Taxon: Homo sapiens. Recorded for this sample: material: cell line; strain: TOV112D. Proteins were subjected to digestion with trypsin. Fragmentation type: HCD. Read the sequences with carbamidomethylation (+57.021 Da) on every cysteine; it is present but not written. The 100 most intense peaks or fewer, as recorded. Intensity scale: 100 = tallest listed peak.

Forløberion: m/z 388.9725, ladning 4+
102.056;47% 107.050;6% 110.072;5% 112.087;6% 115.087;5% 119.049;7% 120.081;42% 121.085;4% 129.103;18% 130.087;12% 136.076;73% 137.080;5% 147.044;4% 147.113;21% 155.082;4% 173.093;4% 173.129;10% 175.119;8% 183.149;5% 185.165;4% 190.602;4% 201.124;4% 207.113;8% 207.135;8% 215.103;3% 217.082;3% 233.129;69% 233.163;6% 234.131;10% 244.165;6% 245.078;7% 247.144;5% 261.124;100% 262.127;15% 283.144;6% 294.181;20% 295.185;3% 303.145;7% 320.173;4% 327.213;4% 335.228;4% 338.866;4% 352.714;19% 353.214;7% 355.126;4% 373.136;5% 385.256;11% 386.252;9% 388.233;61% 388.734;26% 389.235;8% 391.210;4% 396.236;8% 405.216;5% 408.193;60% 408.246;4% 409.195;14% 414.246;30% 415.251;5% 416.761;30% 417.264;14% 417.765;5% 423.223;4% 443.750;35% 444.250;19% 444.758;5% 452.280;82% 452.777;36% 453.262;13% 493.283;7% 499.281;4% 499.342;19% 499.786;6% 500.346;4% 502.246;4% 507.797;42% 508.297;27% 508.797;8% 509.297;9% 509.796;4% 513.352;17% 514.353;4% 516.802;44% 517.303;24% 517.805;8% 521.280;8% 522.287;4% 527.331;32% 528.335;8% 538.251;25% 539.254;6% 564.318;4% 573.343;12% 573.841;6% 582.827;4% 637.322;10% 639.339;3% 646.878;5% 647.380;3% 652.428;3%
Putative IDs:
1. PYFLEAYRPIRK: high
Taxon: Homo sapiens; Neutral mass: 1551.861 Da; Residues whose order the peaks leave open: P1-Y2, P9-R11
Fragment assignments: 102.056 -> immonium E | 112.087 -> immonium R-NH3 | 120.081 -> immonium F | 121.085 -> immonium F+i | 129.103 -> y1-H2O | 130.087 -> y1-NH3 | 136.076 -> immonium Y | 137.080 -> immonium Y+i | 147.113 -> y1 | 233.129 -> a2 | 234.131 -> a2+i | 261.124 -> b2 | 262.127 -> b2+i | 320.173 -> internal-YR | 335.228 -> y5(2+) | 391.210 -> internal-AYR | 408.193 -> b3 | 408.246 -> y6-NH3(2+) | 409.195 -> b3+i | 416.761 -> y6(2+) | 417.264 -> y6(2+)+i | 417.765 -> y6(2+)+2i | 452.280 -> y7(2+) | 493.283 -> a4 | 507.797 -> y8-H2O(2+) | 508.297 -> y8-H2O(2+)+i | 508.797 -> y8-H2O(2+)+2i | 509.297 -> y8-H2O(2+)+3i | 513.352 -> y4 | 514.353 -> y4+i | 516.802 -> y8(2+) | 517.303 -> y8(2+)+i | 517.805 -> y8(2+)+2i | 521.280 -> b4 | 522.287 -> b4+i | 573.343 -> y9(2+) | 573.841 -> y9(2+)+i | 646.878 -> y10(2+) | 647.380 -> y10(2+)+i | 652.428 -> y5-NH3